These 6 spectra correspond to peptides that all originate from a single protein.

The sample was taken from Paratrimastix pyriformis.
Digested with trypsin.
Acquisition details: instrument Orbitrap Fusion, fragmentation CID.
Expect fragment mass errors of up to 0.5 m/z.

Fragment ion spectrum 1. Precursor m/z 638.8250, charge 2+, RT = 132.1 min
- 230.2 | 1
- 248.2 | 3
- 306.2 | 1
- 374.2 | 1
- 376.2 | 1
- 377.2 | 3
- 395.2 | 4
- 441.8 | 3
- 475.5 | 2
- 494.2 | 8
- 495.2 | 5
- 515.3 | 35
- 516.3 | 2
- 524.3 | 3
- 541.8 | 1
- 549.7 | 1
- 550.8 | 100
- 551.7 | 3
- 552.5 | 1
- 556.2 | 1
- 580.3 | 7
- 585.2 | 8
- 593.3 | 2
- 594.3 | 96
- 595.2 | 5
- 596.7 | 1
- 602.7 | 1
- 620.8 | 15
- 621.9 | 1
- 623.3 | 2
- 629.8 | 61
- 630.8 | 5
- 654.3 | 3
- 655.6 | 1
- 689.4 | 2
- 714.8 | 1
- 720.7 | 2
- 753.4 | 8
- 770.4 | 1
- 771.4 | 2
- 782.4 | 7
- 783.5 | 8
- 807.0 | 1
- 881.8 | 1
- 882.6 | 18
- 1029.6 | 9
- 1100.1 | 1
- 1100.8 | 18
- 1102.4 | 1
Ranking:
  (+229.16)-GFGYVEFASA 99%
Peak annotations: y3 (248.2), y4-H2O (377.2), y4 (395.2), y5 (524.3), precursor-H2O(2+) (629.8), b4 (654.3), b5 (753.4), b6 (882.6), b7 (1029.6), b8 (1100.8)

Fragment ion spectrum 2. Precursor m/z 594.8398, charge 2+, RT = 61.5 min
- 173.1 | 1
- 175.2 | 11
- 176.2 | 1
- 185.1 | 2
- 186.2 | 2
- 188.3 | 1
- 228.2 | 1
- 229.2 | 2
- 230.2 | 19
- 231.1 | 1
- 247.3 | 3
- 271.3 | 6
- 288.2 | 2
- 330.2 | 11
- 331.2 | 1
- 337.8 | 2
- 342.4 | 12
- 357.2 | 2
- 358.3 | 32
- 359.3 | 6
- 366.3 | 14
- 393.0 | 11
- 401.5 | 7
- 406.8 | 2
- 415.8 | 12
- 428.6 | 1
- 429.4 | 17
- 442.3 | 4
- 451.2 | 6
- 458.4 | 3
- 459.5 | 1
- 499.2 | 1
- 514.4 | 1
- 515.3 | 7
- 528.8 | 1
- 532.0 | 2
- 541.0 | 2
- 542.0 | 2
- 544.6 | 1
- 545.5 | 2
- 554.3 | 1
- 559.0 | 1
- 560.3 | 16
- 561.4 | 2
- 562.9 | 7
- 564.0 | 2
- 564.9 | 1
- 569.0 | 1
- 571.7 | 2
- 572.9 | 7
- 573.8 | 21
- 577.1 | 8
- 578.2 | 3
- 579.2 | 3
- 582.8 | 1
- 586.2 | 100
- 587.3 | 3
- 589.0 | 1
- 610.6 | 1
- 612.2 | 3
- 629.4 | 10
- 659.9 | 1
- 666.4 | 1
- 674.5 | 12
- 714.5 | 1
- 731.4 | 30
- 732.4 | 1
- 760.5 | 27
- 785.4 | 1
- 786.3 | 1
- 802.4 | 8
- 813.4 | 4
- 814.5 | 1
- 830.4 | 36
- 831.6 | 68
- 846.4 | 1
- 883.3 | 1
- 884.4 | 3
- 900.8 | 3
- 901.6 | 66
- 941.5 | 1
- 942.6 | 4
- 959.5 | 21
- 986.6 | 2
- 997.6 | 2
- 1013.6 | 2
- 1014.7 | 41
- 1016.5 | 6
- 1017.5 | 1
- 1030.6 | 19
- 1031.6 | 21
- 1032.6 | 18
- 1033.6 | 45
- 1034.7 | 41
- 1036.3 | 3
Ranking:
  (+229.16)-QAMNGVAIR 99%
Peak annotations: y1 (175.2), y2-NH3 (271.3), a1 (330.2), b1 (358.3), y3 (359.3), b2 (429.4), y4 (458.4), y5 (515.3), b3 (560.3), b3 13C (561.4), precursor-H2O(2+) (586.2), y6 (629.4), b4 (674.5), b5 (731.4), b5 13C (732.4), y7 (760.5), b6-NH3 (813.4), b6 (830.4), y8 (831.6), b7 (901.6), a8 (986.6), b8-NH3 (997.6), b8 (1014.7)

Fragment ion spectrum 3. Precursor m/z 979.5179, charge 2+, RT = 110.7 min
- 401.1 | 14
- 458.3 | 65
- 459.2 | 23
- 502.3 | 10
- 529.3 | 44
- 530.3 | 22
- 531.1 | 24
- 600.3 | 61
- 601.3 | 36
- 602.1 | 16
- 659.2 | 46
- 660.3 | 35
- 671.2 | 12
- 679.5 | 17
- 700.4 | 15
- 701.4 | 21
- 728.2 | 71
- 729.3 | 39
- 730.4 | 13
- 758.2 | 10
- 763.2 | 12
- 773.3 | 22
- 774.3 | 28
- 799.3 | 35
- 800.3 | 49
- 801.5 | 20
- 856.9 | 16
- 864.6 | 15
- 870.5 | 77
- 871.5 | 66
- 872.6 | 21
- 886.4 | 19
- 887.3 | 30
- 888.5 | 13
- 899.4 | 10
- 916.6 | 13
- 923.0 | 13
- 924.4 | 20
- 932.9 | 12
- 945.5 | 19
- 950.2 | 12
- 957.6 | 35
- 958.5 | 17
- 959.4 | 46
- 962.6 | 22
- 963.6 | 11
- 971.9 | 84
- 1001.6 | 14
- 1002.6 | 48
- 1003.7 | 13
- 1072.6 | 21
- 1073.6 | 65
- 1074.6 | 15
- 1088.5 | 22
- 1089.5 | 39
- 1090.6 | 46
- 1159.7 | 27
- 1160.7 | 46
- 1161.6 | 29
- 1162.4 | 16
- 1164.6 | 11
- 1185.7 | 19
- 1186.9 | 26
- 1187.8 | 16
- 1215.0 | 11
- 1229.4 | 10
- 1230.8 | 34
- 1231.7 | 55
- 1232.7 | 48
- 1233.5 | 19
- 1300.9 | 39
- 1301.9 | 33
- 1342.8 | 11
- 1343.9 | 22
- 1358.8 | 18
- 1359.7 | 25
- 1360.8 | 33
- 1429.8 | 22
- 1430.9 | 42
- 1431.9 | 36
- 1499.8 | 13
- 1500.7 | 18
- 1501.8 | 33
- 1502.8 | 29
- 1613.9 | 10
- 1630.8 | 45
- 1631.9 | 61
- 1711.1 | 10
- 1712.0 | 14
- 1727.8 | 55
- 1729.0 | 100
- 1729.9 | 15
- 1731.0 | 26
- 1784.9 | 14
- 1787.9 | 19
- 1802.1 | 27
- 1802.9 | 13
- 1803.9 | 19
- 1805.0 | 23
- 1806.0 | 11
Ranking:
  (+229.16)-VEAAQAAMALNGAAIDGR 98%
Peak annotations: b2 (458.3), b2 13C (459.2), b3 (529.3), b4 (600.3), y7 (659.2), a5 (700.4), y8 (773.3), b6 (799.3), b7 (870.5), y9 (886.4), y10 (957.6), y10 13C (958.5), b8 (1001.6), b9 (1072.6), y11 (1088.5), y12 (1159.7), b10 (1185.7), y13 (1230.8), y14 (1358.8), y15 (1429.8), y16 (1500.7)

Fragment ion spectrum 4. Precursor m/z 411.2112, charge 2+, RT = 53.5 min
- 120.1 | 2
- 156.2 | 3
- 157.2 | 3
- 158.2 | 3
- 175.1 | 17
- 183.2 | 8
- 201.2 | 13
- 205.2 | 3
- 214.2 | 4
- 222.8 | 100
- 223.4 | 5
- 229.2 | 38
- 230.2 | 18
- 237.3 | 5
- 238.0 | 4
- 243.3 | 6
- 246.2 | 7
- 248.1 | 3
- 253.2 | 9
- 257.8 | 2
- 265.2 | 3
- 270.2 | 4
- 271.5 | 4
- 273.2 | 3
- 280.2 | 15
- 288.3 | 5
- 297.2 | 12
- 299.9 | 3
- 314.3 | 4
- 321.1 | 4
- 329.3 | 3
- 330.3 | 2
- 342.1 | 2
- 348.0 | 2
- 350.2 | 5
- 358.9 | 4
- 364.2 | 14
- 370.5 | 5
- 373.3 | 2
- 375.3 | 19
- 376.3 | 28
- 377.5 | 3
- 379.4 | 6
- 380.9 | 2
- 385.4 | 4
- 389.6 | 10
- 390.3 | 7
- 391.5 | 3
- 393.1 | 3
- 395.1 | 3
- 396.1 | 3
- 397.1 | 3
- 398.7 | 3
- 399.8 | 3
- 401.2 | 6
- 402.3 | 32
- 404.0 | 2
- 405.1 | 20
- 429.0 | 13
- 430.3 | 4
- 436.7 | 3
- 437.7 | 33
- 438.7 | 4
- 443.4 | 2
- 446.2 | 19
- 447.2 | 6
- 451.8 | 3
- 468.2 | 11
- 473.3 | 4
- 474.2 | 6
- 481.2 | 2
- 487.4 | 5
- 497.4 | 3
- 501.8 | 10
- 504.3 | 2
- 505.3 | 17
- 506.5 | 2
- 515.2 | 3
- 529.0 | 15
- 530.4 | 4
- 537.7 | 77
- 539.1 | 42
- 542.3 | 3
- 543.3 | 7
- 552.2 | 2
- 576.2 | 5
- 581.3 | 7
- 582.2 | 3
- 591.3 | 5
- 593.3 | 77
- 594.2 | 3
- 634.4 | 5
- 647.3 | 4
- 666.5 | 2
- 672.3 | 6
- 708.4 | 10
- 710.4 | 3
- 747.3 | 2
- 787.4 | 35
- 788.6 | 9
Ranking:
  LDFAEAR 99%
Peak annotations: Imm-F (120.1), y1-H2O (157.2), y1-NH3 (158.2), y1 (175.1), a2 (201.2), b2 (229.2), y2 (246.2), y5(2+) (297.2), y3 (375.3), b3 (376.3), precursor-H2O(2+) (402.3), y4 (446.2), y5 (593.3), y5 13C (594.2), b6 (647.3), y6 (708.4)

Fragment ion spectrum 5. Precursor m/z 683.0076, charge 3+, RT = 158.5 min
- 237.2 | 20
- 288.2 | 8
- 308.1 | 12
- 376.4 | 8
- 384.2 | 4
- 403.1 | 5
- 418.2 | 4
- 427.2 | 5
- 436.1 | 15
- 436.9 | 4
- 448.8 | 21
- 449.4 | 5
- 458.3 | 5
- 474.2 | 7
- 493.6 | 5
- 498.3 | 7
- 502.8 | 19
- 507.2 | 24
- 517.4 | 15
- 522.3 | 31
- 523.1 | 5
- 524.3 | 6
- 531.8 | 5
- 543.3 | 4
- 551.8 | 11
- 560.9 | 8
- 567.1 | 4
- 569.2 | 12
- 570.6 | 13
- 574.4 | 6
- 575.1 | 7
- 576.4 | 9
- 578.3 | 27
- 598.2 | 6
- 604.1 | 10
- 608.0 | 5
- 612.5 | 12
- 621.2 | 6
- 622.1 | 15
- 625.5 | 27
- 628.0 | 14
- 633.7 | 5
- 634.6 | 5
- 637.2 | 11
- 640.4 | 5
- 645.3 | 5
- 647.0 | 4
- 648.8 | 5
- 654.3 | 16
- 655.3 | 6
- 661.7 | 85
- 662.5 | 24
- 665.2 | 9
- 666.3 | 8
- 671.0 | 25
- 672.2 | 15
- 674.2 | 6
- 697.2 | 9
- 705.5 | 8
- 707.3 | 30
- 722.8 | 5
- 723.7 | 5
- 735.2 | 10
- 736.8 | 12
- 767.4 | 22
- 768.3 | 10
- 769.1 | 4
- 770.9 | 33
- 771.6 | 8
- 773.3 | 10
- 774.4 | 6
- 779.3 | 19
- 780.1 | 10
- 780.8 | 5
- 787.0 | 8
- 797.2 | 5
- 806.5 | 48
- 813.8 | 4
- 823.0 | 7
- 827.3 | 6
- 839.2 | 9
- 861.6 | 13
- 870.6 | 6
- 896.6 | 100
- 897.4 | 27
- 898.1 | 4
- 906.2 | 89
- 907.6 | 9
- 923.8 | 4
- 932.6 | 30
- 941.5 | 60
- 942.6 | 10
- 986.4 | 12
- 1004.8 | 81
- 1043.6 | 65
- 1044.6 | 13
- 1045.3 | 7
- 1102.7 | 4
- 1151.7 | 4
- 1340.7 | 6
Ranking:
  (+229.16)-GFGYIEFPTVEAAQAAM(+15.99) 99%
Peak annotations: y2 (237.2), y3 (308.1), y4-H2O (418.2), y4 (436.1), y4 13C (436.9), y5 (507.2), b7(2+) (522.3), y6 (578.3), b9-H2O(2+) (612.5), b4 (654.3), b4 13C (655.3), b10-H2O(2+) (661.7), b10(2+) (671.0), y7 (707.3), b11(2+) (735.2), b5 (767.4), b5 13C (768.3), b12(2+) (770.9), y8 or b13(2+) (806.5), b14-H2O(2+) (861.6), b14(2+) (870.6), b6 (896.6), b6 13C (897.4), b15(2+) (906.2), y9 (907.6), b16-H2O(2+) (932.6), b16(2+) (941.5), b7 (1043.6), b7 13C (1044.6), y11 (1151.7), b10 (1340.7)

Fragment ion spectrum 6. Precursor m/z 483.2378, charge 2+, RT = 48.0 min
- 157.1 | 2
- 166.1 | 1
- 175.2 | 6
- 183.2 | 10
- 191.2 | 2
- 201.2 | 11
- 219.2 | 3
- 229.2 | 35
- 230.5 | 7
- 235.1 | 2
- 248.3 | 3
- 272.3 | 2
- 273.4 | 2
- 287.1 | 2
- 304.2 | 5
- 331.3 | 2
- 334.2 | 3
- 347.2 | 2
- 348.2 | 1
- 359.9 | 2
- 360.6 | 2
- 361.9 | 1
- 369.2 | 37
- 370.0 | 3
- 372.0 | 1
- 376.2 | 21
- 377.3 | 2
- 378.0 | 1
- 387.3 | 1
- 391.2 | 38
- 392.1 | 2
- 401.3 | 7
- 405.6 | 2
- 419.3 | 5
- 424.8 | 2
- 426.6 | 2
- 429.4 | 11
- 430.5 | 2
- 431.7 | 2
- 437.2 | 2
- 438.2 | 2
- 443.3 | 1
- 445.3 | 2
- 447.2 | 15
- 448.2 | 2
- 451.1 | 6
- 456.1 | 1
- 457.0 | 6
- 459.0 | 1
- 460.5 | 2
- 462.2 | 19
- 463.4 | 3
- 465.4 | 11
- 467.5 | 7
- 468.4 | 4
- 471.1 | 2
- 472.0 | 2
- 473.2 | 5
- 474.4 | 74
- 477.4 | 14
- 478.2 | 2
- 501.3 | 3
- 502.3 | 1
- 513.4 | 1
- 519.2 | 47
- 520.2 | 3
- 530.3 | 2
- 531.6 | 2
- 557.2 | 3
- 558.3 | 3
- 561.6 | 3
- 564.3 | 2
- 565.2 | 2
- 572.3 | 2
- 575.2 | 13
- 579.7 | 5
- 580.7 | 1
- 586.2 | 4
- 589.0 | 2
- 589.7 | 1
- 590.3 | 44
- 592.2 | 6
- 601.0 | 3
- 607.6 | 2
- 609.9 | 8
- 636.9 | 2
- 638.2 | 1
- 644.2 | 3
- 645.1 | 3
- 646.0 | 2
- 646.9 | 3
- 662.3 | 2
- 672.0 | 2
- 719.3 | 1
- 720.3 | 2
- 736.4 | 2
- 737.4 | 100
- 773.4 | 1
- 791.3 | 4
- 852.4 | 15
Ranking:
  LDFAQSER 99%
Peak annotations: y1 (175.2), a2 (201.2), b2 (229.2), y2 (304.2), y6(2+) (369.2), b3 (376.2), b3 13C (377.3), y3 (391.2), y3 13C (392.1), a4 (419.3), b4 (447.2), b4 13C (448.2), precursor-H2O(2+) (474.4), y4-H2O (501.3), y4 (519.2), y4 13C (520.2), y5-H2O (572.3), b5 (575.2), y5 (590.3), b6-H2O (644.2), b6 (662.3), y6-NH3 (720.3), y6 (737.4), b7 (791.3), y7 (852.4)

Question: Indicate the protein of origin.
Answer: Nucleolin S homeolog (PAPYR_8034, A0ABQ8UBH7).

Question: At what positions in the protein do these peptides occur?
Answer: GFGYVEFASA (209-218), LDFAQSER (334-341), GFGYIEFPTVEAAQAAM (399-415), VEAAQAAMALNGAAIDGR (408-425), LDFAEAR (429-435), QAMNGVAIR (515-523).

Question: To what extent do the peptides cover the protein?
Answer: In residues: 61 of 562, or 11%.